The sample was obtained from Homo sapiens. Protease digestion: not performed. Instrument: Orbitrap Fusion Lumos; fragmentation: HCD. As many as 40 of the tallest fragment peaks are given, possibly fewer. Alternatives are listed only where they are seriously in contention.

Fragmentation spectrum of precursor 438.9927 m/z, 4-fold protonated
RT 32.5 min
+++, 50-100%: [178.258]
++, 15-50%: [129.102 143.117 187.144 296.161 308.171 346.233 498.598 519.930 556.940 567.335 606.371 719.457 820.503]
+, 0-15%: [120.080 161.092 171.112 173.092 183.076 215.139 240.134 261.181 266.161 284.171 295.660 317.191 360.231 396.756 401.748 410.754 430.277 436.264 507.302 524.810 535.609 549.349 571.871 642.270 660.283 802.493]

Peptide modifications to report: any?
No, none.

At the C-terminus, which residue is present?
Alanine, written A.

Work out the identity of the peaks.
b8 820.503; a2 143.117; b6 606.371; b3 308.171; b7 719.457; b4 436.264; y2 161.092; b5 507.302; b8-H2O 802.493; b8(2+) 410.754; b2 171.112; b8-H2O(2+) 401.748; b10(2+) 524.810; b7(2+) 360.231

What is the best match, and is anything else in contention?
AVHKAVLTIDEKGTEAA
Posterior probability: 99%
Runners-up: -